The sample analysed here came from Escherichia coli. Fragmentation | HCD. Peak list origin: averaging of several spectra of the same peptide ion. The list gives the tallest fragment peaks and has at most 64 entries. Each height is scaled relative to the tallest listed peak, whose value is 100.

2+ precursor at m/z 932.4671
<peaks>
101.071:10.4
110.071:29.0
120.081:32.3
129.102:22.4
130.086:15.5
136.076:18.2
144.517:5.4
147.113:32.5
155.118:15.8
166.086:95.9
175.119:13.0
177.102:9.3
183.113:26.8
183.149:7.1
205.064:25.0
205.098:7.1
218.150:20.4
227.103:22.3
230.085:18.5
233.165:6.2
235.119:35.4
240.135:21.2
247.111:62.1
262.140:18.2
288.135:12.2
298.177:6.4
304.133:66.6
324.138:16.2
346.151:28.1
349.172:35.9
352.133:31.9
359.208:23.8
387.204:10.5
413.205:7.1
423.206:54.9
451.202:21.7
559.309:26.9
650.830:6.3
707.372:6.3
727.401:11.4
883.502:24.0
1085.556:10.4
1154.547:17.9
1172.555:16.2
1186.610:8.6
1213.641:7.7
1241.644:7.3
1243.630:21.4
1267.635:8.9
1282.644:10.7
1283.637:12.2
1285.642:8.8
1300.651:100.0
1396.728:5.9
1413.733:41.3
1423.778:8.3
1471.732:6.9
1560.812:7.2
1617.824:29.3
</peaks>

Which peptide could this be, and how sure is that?
VM[Oxidation]GFIGGTSDRPAPISDK
Estimated confidence: 99%

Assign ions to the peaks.
120.08 = immonium F; 129.10 = y1-H2O; 130.09 = y1-NH3; 147.11 = y1; 177.10 = internal-GF-CO; 183.11 = b2-CH4SO; 205.06 = internal-M[Oxidation]G; 205.10 = internal-GF; 240.14 = b3-CH4SO; 247.11 = b2; 262.14 = y2; 298.18 = internal-PIS; 304.13 = b3; 349.17 = y3; 352.13 = internal-M[Oxidation]GF; 387.20 = b4-CH4SO; 413.21 = internal-PISD; 423.21 = a4; 451.20 = b4; 559.31 = y5; 650.83 = y13++; 707.37 = y14++; 727.40 = y7; 883.50 = y8; 1085.56 = y10; 1186.61 = y11; 1241.64 = b13-CH4SO; 1243.63 = y12; 1282.64 = y13-H2O; 1283.64 = y13-H2O isotope; 1300.65 = y13; 1413.73 = y14; 1560.81 = y15; 1617.82 = y16

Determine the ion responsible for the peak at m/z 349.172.
The ion at m/z 349.172 is y3, corresponding to the last 3 residues (SDK), charge 1+.